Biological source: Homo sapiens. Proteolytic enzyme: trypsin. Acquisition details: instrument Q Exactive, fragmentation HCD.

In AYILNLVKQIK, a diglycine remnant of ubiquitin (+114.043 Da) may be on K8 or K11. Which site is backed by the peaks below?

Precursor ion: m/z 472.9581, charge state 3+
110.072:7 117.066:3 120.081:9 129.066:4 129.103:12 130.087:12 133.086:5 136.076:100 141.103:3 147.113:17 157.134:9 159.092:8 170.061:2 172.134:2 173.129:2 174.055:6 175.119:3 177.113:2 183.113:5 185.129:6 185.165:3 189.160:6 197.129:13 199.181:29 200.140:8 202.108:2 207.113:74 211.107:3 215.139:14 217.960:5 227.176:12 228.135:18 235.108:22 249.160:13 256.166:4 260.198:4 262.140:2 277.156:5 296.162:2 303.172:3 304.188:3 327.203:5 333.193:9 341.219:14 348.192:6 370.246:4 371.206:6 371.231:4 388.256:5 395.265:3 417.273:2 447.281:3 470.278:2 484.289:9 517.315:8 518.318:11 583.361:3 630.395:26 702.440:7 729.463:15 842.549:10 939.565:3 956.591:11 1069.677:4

Localized to K8: AYILNLVK(gg)QIK. y1 at 147.113, y2 at 260.198 and y3 at 388.256 will fit K8 but will not fit K11.

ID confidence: secure
Peak identities: [(147.113, "y1"), (260.198, "y2"), (388.256, "y3"), (630.395, "y4"), (729.463, "y5"), (842.549, "y6"), (956.591, "y7"), (1069.677, "y8"), (235.108, "b2"), (348.192, "b3"), (129.103, "y1-H2O"), (130.087, "y1-NH3"), (370.246, "y3-H2O"), (371.231, "y3-NH3"), (939.565, "y7-NH3"), (207.113, "a2"), (199.181, "internal-IL-CO"), (200.140, "internal-LN-CO"), (227.176, "internal-IL"), (228.135, "internal-LN"), (249.160, "internal-YI-CO"), (277.156, "internal-YI"), (327.203, "internal-NLV"), (341.219, "internal-ILN"), (371.206, "internal-K(gg)Q"), (484.289, "internal-K(gg)QI"), (583.361, "internal-LVK(gg)Q"), (136.076, "Imm-Y")]